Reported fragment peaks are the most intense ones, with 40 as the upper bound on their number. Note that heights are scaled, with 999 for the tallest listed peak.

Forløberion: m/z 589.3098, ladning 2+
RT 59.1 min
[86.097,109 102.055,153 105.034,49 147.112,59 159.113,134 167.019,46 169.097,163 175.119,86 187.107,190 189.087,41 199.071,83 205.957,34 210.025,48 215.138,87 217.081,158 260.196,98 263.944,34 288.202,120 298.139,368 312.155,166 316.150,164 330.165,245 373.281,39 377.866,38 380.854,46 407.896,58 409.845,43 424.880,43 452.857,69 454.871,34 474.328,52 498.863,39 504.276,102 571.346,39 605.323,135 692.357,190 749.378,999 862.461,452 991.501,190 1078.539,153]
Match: VSELGSTSEIR
Confidence: near certain, 99%
Competing matches: n/a
Calculated monoisotopic mass: 1176.5986 Da; Matched intensity: 82%; Backbone bonds with an ion: 9 of 10; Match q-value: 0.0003; Source protein: Translation initiation factor, putative (Tc00.1047053511303.60, Q4DSL1); Position in protein: 459-469; Neutral mass: 1176.605 Da; Order not shown by the fragments: S8-E9
Explained peaks: 749.378: y7 | 862.461: y8 | 298.139: b3-H2O | 330.165: int(SEL) | 991.501: y9 | 187.107: b2 | 692.357: y6 | 312.155: int(SEL-H2O) | 316.150: b3 | 169.097: b2-H2O | 217.081: int(SE) | 102.055: imm. E | 1078.539: y10 | 605.323: y5 | 159.113: a2 | 288.202: y2 | 86.097: imm. L/I | 504.276: y4 | 175.119: y1 | 199.071: int(SE-H2O) | 189.087: int(ST)

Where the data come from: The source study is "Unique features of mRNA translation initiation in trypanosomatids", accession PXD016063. The study's record names Leishmania tarentolae and Trypanosoma cruzi strain CL Brener. Proteins precipitated with ammonium acetate in methanol, trypsin digested, analysed by nanoLC-MS/MS on a Q Exactive Plus with EASY-nLC 1000. Cleaved with trypsin.